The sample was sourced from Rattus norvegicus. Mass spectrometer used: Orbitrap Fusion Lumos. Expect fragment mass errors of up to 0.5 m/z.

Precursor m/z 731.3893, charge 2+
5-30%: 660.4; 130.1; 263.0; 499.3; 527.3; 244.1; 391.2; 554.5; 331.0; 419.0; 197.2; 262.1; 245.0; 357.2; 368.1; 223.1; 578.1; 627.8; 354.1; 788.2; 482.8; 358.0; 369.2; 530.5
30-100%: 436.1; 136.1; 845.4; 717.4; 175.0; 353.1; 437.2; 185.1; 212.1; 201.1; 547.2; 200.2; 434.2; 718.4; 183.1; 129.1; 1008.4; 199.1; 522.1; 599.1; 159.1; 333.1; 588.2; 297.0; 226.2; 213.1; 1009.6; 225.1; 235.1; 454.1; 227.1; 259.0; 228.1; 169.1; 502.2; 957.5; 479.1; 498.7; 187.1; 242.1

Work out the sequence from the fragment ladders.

The precursor ion at m/z 731.3893 carries charge 2+, so its neutral mass is 1460.764 Da.

The y ladder begins at 19.018 (water plus a proton) and is read from the C-terminus:
y1 175.0: +156.0 = R
y2 262.1: +87.1 = S
y3 333.1: +71.0 = A
y4 434.2: +101.1 = T
y5 547.2: +113.0 = L/I
y6 660.4: +113.2 = L/I
y7 717.4: +57.0 = G
y8 845.4: +128.0 = K/Q
y9 1008.4: +163.0 = Y
Final y -> MH+: 453.4 = residues left unassigned

Reading from the N-terminal end, the b series starts at a proton (1.007):
b2 225.1: +224.1 = a gap (could be H + S, in either order)
b3 353.1: +128.0 = K/Q
b4 454.1: +101.0 = T

Together the steps give [224.1 Da](K/Q)TY(K/Q)GLLTASR, with each open stretch written as its mass. L = Leu or Ile.

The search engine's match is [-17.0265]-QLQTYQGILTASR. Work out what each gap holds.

224.1 Da is [-17.0265]-QL, whose residues add up to 224.116.
Its calculated mass is 1460.762 Da, and the precursor gives 1460.764.

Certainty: 99%
Fragment assignments:
436.1: b4-H2O
136.1: immonium Y
845.4: y8
717.4: y7
175.0: y1
353.1: b3
547.2: y5
434.2: y4
718.4: y7 isotope
1008.4: y9
333.1: y3
225.1: b2
454.1: b4
660.4: y6
244.1: y2-H2O
197.2: a2
262.1: y2